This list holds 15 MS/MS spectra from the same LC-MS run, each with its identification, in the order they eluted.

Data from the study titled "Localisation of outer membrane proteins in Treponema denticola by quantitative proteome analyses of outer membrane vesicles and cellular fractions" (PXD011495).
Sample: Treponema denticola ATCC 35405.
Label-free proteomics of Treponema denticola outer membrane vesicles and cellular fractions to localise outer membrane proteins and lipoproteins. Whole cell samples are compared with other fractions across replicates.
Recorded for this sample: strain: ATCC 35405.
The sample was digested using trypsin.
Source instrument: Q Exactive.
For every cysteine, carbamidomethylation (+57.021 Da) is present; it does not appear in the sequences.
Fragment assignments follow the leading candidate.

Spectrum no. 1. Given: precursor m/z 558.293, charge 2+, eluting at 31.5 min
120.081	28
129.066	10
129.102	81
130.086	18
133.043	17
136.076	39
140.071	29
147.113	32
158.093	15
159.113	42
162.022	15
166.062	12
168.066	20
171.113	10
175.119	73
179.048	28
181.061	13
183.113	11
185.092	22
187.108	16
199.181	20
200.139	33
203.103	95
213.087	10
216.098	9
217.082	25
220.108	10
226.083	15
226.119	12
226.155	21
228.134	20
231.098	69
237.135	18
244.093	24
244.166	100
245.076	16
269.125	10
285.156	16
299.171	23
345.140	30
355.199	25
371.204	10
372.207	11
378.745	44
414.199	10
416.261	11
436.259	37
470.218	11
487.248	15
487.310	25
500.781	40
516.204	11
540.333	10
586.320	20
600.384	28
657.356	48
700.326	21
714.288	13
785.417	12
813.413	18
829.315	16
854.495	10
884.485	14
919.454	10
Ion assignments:
y1 175.119
y6 2+ 378.745
y8 2+ 500.781
y7 2+ 436.259
y5 600.384
a2 217.082
b6 700.326
b7 813.413
b2 245.076
y1-NH3 158.093
a7 785.417
b4 516.204
y3 416.261
Likeliest peptide: DEDRIALQR (confidence 98%)
Backbone bonds with an ion: 7 of 8
Source protein: OmpA family protein (TDE_1663, Q73M47)
Species: Treponema denticola
Order taken from the database: I5-A6
Apparently also in the isolation window: TENIAVNEPK, charge 2, m/z 557.79; its peaks: y1 147.113, b2 231.098, y2 244.166, b3 345.140, y4 487.248, y5 586.320, y6 657.356, y8 884.485

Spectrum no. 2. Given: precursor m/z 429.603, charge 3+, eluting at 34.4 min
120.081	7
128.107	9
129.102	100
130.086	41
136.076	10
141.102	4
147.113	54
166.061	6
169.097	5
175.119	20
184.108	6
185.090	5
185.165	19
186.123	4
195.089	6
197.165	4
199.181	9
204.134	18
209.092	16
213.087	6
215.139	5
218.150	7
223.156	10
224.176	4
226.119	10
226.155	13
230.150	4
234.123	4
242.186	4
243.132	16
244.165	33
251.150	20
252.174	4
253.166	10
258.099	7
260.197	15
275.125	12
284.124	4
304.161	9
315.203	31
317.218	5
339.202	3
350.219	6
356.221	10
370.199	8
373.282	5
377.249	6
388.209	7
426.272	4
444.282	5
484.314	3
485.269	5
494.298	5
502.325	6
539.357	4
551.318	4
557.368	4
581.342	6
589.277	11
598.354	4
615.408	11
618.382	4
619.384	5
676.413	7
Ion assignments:
y1-H2O 129.102
y1 147.113
y1-NH3 130.086
y2 244.165
a2 185.165
y2-H2O 226.155
int(LHH) 388.209
b3 350.219
int(LTTK) 444.282
Likeliest peptide: VLHHLTTKLPK (confidence 90%)
Backbone bonds with an ion: 3 of 10
Source protein: Cytoplasmic filament protein A (cfpA, Q73PF7)
Species: Treponema denticola
Order taken from the database: V1-H3, H4-L9

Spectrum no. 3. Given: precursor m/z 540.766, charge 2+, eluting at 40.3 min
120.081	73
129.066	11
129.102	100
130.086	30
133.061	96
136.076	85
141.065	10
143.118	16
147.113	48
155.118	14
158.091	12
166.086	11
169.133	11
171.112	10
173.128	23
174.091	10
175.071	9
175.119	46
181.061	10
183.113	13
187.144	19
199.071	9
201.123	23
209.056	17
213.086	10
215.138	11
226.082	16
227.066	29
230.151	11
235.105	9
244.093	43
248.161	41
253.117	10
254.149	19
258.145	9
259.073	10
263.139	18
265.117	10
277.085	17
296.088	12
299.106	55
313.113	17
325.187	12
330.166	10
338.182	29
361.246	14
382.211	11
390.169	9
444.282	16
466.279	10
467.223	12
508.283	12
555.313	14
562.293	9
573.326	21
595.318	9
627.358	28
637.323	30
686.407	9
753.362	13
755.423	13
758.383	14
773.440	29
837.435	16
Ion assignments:
y1-H2O 129.102
y1 147.113
b2 244.093
y2 248.161
y5 637.323
y1-NH3 130.086
b2-NH3 227.066
y7-CH4SO 773.440
y5-CH4SO 573.326
b3-H2O 313.113
b2-H2O 226.082
y7 837.435
y4-CH4SO 444.282
y3 361.246
y4 508.283
y2-H2O 230.151
int(SIE) 330.166
int(IEM[+15.9949]) 390.169
y6-CH4SO 686.407
Likeliest peptide: DQSIEM[+15.9949]LTK (confidence 99%)
Backbone bonds with an ion: 6 of 8
Source protein: Iron compound ABC transporter, periplasmic iron compound-binding protein, putative (TDE_0758, Q73PN9)
Species: Treponema denticola
Order taken from the database: D1-Q2, S3-I4

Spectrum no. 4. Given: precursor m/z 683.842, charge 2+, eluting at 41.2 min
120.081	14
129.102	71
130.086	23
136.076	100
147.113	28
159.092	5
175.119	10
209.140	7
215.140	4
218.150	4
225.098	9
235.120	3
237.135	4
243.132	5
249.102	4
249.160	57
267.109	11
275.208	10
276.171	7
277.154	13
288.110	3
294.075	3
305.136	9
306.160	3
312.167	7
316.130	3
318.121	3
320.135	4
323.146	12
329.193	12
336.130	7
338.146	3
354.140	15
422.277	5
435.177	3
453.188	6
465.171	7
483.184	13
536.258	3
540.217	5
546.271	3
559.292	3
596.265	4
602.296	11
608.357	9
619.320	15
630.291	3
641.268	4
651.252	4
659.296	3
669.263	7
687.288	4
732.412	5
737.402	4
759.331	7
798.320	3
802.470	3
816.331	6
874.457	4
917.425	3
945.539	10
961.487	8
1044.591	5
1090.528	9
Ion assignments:
immonium Y 136.076
y1-H2O 129.102
a2 249.160
y1 147.113
y1-NH3 130.086
int(ESH) 354.140
immonium F 120.081
int(ESHE) 483.184
b2 277.154
a5 602.296
int(HE) 267.109
y2 275.208
y8 1090.528
int(SH) 225.098
y4 608.357
y7 961.487
int(FK) 276.171
b6 759.331
int(ESH-H2O) 336.130
int(HEW) 453.188
y3 422.277
int(LE) 243.132
int(SHEW) 540.217
immonium W 159.092
int(LE-CO) 215.140
y5 737.402
y6 874.457
int(HEW-H2O) 435.177
int(EW) 316.130
b5 630.291
Likeliest peptide: YLESHEWFKK (confidence 99%)
Backbone bonds with an ion: 8 of 9
Source protein: Glycine cleavage system H protein (gcvH, Q73M83)
Species: Treponema denticola
Order taken from the database: Y1-L2

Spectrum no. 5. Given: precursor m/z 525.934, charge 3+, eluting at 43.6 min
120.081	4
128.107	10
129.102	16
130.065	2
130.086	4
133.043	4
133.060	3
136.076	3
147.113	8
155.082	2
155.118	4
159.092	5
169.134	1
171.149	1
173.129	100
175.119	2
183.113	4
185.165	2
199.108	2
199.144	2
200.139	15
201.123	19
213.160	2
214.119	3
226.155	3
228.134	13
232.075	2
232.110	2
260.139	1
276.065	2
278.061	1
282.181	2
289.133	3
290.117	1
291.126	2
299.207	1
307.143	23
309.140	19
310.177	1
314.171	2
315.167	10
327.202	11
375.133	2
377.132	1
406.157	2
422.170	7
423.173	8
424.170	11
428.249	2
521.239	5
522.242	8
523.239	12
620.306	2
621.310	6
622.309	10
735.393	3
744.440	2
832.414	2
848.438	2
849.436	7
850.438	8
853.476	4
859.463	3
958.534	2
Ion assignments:
a2 173.129
b2 201.123
y1-H2O 129.102
y1 147.113
immonium W 159.092
immonium C(cam) 133.043
y1-NH3 130.086
b2-H2O 183.113
y8 859.463
y7 744.440
y9 958.534
int(CVD) 375.133
Likeliest peptide: VTWACVDSTGRPVK (confidence 90%)
Backbone bonds with an ion: 5 of 13
Source protein: Thioesterase family protein (TDE_2225, Q73KJ3)
Species: Treponema denticola
Order taken from the database: V1-T2, W3-C5, S8-V13

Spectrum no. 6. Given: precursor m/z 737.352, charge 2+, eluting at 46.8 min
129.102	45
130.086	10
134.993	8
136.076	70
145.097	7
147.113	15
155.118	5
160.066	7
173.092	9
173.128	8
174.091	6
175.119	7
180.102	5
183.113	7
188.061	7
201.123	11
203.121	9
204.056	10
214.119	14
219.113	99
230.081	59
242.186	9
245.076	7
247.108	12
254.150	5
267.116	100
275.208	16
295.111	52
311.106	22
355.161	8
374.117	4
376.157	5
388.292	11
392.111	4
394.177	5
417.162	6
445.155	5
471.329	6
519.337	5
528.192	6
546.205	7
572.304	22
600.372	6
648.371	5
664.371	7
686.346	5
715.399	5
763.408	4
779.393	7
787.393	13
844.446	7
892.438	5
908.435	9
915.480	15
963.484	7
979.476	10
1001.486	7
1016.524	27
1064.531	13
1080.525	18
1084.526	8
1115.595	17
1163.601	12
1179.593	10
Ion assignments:
a2 267.116
immonium Y 136.076
b2 295.111
y1-H2O 129.102
y9-CH4SO 1016.524
y9 1080.525
y10-CH4SO 1115.595
y2 275.208
y1 147.113
y8-CH4SO 915.480
y3 388.292
y1-NH3 130.086
y10 1179.593
y8 979.476
y7 908.435
y7-CH4SO 844.446
y5 664.371
y6 779.393
int(TAED) 417.162
y4-CH4SO 471.329
y5-CH4SO 600.372
int(AEDE) 445.155
y6-CH4SO 715.399
b3 394.177
int(DEM[+15.9949]) 392.111
int(EDE) 374.117
Likeliest peptide: YMVTAEDEM[+15.9949]LKK (confidence 95%)
Backbone bonds with an ion: 9 of 11
Source protein: Cytoplasmic filament protein A (cfpA, Q73PF7)
Species: Treponema denticola
Order taken from the database: Y1-M2, E8-M9
Apparently also in the isolation window: GGVIM[+15.9949]DVTNPEQAK, charge 2, m/z 737.86; its peaks: b3 214.119, y5 572.304, y6 686.346, y7 787.393, y9 1001.486

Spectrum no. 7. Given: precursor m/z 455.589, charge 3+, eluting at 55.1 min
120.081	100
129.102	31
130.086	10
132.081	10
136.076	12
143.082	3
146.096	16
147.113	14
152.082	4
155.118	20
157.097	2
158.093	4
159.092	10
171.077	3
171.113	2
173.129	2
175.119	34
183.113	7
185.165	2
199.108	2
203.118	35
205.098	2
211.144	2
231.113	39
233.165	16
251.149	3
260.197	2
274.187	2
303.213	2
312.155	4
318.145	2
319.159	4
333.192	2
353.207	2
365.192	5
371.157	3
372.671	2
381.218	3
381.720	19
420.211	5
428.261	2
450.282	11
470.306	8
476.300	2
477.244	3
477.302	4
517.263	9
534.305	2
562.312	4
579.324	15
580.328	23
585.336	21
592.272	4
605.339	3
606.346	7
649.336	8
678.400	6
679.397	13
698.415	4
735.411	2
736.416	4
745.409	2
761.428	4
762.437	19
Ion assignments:
y1-H2O 129.102
y1 147.113
y1-NH3 130.086
y5 517.263
b6 678.400
y4 420.211
b3 365.192
y3 319.159
Likeliest peptide: LNHLLSAVPTGDK (confidence 90%)
Backbone bonds with an ion: 6 of 12
Source protein: Major outer sheath protein (TDE_0405, F7IWF6)
Species: Treponema denticola
Order taken from the database: L1-H3, L4-S6, A7-V8, G11-D12

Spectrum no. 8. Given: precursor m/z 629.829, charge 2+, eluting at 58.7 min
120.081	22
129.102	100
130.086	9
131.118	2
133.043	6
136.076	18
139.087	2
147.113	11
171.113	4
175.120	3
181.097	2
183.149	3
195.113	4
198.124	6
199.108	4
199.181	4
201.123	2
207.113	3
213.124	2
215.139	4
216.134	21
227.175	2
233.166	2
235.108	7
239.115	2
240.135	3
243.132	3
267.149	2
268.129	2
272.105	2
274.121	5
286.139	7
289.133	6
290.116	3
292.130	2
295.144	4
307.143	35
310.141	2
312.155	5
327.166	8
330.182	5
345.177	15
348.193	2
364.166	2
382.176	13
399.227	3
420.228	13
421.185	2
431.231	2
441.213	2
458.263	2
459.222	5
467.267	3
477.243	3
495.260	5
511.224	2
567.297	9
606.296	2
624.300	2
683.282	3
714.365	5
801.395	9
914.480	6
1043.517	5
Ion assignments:
y1-H2O 129.102
y2 307.143
immonium F 120.081
b2 216.134
b3 345.177
int(SFF) 382.176
y3 420.228
y1 147.113
y4 567.297
y6 801.395
y1-NH3 130.086
b3-H2O 327.166
int(SF) 235.108
immonium C(cam) 133.043
y7 914.480
b2-H2O 198.124
y2-H2O 289.133
int(ISFF) 495.260
int(LC) 274.121
y5 714.365
y8 1043.517
int(ISF-H2O) 330.182
b2-NH3 199.108
int(FF) 295.144
int(EI-CO) 215.139
y2-NH3 290.116
int(SF-CO) 207.113
int(EI) 243.132
int(IS) 201.123
int(FF-CO) 267.149
b4 458.263
int(ISF) 348.193
int(SFF-H2O) 364.166
Likeliest peptide: SKEISFFLCK (confidence 99%)
Backbone bonds with an ion: 8 of 9
Source protein: Desulfoferrodoxin/neelaredoxin (TDE_1754, Q73LV8)
Species: Treponema denticola
Order taken from the database: S1-K2

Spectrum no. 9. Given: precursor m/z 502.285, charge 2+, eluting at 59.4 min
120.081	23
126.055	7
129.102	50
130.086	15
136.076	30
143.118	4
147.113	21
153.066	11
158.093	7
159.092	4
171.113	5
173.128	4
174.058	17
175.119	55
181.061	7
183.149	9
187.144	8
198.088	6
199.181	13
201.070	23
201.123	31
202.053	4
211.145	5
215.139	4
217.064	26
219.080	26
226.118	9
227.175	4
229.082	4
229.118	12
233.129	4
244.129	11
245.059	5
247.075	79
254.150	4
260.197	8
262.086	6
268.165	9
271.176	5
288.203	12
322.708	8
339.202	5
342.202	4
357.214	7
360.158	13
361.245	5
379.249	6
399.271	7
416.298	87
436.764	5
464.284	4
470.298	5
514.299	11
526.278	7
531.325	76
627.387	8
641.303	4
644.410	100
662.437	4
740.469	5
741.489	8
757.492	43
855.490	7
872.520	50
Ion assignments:
y5 644.410
y3 416.298
b2 247.075
y4 531.325
y1 175.119
y7 872.520
y6 757.492
int(DI-CO) 201.123
a2 219.080
int(IL-CO) 199.181
b3 360.158
y2 288.203
int(DI) 229.118
int(DK) 244.129
y4-NH3 514.299
y5 2+ 322.708
y5-NH3 627.387
y7-NH3 855.490
y3-NH3 399.271
int(LDK) 357.214
y1-NH3 158.093
y6 2+ 379.249
int(ILDK) 470.298
y6-NH3 740.469
y2-NH3 271.176
y7 2+ 436.764
int(IL) 227.175
int(DIL) 342.202
Likeliest peptide: MDILDKLR (confidence 99%)
Backbone bonds with an ion: 7 of 7
Source protein: Pyridoxal 5'-phosphate synthase subunit PdxS (pdxS, Q73QI7)
Species: Treponema denticola
Order taken from the database: none

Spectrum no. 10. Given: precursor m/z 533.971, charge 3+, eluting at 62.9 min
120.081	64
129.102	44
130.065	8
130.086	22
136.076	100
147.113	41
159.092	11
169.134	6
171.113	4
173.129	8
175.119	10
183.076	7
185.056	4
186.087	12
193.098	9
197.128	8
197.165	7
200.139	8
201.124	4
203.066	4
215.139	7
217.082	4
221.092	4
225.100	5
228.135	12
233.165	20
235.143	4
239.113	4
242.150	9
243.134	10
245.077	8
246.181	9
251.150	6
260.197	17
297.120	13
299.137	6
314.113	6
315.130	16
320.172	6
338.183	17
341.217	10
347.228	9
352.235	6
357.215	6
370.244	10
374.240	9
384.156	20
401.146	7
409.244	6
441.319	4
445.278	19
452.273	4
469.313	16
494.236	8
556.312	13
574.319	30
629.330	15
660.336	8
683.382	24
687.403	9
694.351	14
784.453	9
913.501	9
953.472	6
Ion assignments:
y1-H2O 129.102
y1 147.113
y5 574.319
y1-NH3 130.086
y4 445.278
y2 260.197
b4 469.313
int(EAN) 315.130
int(EAN-H2O) 297.120
y5-H2O 556.312
int(LQV) 341.217
b3 370.244
y3 374.240
y6 687.403
b8 913.501
b7 784.453
b3-H2O 352.235
y3-NH3 357.215
a4 441.319
Likeliest peptide: KLQVLSDELEANIK (confidence 99%)
Backbone bonds with an ion: 9 of 13
Source protein: Zinc carboxypeptidase family protein (TDE_0399, Q73QP4)
Species: Treponema denticola
Order taken from the database: K1-Q3, L5-D7
Apparently also in the isolation window: VTHLGADYLGYYVK, charge 3, m/z 533.61; its peaks: b2 201.124, y2 246.181, b3 338.183, y3 409.244, y5 629.330, b7 694.351

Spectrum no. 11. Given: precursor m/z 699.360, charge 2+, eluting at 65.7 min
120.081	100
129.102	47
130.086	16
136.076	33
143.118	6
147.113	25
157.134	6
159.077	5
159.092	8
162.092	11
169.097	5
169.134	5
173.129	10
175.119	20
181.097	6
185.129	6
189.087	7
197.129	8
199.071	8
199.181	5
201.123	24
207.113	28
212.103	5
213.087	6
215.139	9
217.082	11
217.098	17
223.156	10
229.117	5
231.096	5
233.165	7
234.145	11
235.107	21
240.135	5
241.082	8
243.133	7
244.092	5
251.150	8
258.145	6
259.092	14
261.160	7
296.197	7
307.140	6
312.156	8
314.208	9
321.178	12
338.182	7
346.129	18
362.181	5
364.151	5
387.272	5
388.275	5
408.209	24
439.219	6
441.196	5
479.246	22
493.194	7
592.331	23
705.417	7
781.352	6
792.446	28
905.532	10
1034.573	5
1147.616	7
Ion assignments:
immonium F 120.081
y1-H2O 129.102
y8 792.446
a2 207.113
y1 147.113
int(IS) 201.123
y4 408.209
y6 592.331
y5 479.246
b2 235.107
b2-H2O 217.098
y1-NH3 130.086
int(EE) 259.092
y3 321.178
int(SE) 217.082
y2 234.145
y9 905.532
int(IS-CO) 173.129
int(ISI) 314.208
int(EI-CO) 215.139
int(EE-H2O) 241.082
int(SE-H2O) 199.071
y7 705.417
int(EI) 243.133
int(SE-CO) 189.087
b4 493.194
int(ISI-H2O) 296.197
int(LA-CO) 157.134
int(LA) 185.129
int(EE-CO) 231.096
int(AS) 159.077
b3 364.151
y10 1034.573
Likeliest peptide: FSEEISILASSSK (confidence 99%)
Backbone bonds with an ion: 11 of 12
Source protein: Methyl-accepting chemotaxis protein (TDE_0640, Q73Q04)
Species: Treponema denticola
Order taken from the database: F1-S2

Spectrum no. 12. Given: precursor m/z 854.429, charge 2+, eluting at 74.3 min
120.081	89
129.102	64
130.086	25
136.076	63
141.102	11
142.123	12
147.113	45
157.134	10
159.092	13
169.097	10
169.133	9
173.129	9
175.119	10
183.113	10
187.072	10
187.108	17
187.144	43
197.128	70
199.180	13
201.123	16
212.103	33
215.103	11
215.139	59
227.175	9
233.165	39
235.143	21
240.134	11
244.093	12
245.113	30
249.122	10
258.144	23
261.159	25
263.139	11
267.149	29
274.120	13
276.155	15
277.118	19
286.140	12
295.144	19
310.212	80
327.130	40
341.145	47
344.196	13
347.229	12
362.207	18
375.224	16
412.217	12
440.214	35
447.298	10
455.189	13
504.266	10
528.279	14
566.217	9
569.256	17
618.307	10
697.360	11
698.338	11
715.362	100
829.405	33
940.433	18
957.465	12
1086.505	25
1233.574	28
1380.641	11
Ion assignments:
y6 715.362
immonium F 120.081
b3-H2O 310.212
b2-H2O 197.128
y1-H2O 129.102
b2 215.139
int(PNE) 341.145
y1 147.113
a2 187.144
int(LF-CO) 233.165
int(PNEV) 440.214
y7 829.405
int(NP) 212.103
int(FF-CO) 267.149
y10 1233.574
y1-NH3 130.086
y9 1086.505
int(LF) 261.159
y2-H2O 258.144
int(FF) 295.144
int(FE) 277.118
y8-NH3 940.433
int(TLF) 362.207
int(PNEVE) 569.256
y3 375.224
y2 276.155
int(NPNE) 455.189
int(TLF-H2O) 344.196
int(NE) 244.093
y8 957.465
y11 1380.641
y6-NH3 698.338
y4 504.266
y5 618.307
int(FE-CO) 249.122
Likeliest peptide: LTLFFEQNPNEVEK (confidence 90%)
Backbone bonds with an ion: 12 of 13
Source protein: DNA gyrase subunit B (gyrB, O87545)
Species: Treponema denticola
Order taken from the database: L1-T2

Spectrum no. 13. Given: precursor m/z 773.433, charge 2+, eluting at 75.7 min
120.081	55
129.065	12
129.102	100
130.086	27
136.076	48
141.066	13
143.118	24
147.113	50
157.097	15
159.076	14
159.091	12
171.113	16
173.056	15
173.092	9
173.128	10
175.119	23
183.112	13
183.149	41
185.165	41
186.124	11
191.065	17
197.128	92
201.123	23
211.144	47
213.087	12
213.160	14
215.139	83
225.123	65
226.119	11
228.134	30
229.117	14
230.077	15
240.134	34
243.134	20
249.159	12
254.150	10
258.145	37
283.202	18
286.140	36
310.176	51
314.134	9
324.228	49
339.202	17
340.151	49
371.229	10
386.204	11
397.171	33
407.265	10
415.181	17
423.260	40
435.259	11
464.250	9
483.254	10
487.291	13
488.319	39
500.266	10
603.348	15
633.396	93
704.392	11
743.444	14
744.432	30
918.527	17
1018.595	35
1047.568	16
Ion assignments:
y1-H2O 129.102
y5 633.396
a2 215.139
b2-H2O 225.123
y2 310.176
y1 147.113
int(PIL) 324.228
b3-H2O 340.151
immonium Y 136.076
y3 423.260
int(GIS) 258.145
int(LDG) 286.140
y9 1018.595
int(GIS-H2O) 240.134
b4-H2O 397.171
y6-NH3 744.432
y1-NH3 130.086
b2 243.134
int(QPI) 339.202
b4 415.181
int(PILY) 487.291
int(SAVQ) 386.204
int(ISAV) 371.229
Likeliest peptide: ELDGISAVQPILYK (confidence 99%)
Backbone bonds with an ion: 7 of 13
Source protein: Uncharacterized protein (TDE_1941, Q73LC4)
Species: Treponema denticola
Order taken from the database: E1-L2, D3-G4, S6-Q9, P10-I11

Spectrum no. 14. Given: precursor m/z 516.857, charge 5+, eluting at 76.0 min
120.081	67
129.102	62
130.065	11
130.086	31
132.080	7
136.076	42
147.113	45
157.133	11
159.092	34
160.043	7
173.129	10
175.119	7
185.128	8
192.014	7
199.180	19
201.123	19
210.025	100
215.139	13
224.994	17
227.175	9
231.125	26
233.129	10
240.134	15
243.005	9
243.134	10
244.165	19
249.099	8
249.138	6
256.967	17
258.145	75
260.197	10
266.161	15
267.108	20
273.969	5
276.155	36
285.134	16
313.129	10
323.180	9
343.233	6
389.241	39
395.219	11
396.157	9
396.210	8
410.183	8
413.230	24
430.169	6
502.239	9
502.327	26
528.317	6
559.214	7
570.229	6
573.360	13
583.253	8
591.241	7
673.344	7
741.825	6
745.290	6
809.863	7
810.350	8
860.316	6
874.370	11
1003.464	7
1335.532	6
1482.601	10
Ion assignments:
y2-H2O 258.145
immonium F 120.081
y1-H2O 129.102
y1 147.113
immonium Y 136.076
y3 389.241
y2 276.155
immonium W 159.092
y1-NH3 130.086
y4 502.327
b3 413.230
int(EH) 267.108
int(LI-CO) 199.180
int(HF) 285.134
b2 266.161
int(IE-CO) 215.139
y5 573.360
int(IA-CO) 157.133
b3-H2O 395.219
b13 2+ 874.370
int(IE) 243.134
b8 2+ 502.239
int(LI) 227.175
int(IA) 185.128
int(EH-H2O) 249.099
b13 3+ 583.253
b8 1003.464
b12 2+ 809.863
int(YEHE) 559.214
int(PYSQD) 591.241
b5 673.344
int(QDW) 430.169
b2-NH3 249.138
Likeliest peptide: KHFPYSQDWYEHEFIALIEK (confidence 99%)
Backbone bonds with an ion: 11 of 19
Source protein: Uncharacterized protein (TDE_1483, Q73MM5)
Species: Treponema denticola
Order taken from the database: K1-H2, P4-Y5, S6-D8, W9-H12, F14-I15

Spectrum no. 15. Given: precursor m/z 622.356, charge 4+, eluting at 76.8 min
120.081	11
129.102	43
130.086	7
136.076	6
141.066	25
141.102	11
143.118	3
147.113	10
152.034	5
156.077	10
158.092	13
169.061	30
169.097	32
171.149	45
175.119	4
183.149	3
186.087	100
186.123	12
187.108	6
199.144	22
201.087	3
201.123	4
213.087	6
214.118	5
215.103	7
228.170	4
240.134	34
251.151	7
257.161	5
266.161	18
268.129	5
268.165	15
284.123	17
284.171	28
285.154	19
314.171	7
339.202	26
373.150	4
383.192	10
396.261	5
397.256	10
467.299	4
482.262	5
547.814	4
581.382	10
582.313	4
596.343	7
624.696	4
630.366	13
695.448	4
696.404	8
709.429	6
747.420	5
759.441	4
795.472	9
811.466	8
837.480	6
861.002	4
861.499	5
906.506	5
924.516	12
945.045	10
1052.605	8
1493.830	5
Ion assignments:
b2 186.087
int(VV-CO) 171.149
y1-H2O 129.102
int(PA) 169.097
b2-NH3 169.061
y2 284.171
int(VV) 199.144
b3 285.154
y2-H2O 266.161
int(DPA) 284.123
int(PAV) 268.165
a2 158.092
y17 3+ 630.366
int(NV-CO) 186.123
y8 924.516
int(PA-CO) 141.102
y17 2+ 945.045
y1 147.113
y5 581.382
int(VDPA) 383.192
y3 397.256
y7 795.472
y14 2+ 811.466
y9 1052.605
y6 696.404
y1-NH3 130.086
int(LH) 251.151
int(VVD) 314.171
int(VD) 215.103
int(PAVKAE) 596.343
int(VD-CO) 187.108
int(DP) 213.087
y13 2+ 747.420
y15 2+ 13C 861.499
a3 257.161
y13 1493.830
b3-NH3 268.129
int(PAVK) 396.261
y8-H2O 906.506
int(NV) 214.118
y15 2+ 861.002
int(VK) 228.170
int(PAVKA) 467.299
int(AE) 201.087
Likeliest peptide: ANVVVDPAVKAEIQKEVDALLHK (confidence 99%)
Backbone bonds with an ion: 14 of 22
Source protein: Serine hydroxymethyltransferase (glyA, Q73JA7)
Species: Treponema denticola
Order taken from the database: A1-N2, V4-D6, P7-A8, A11-Q14, A19-L20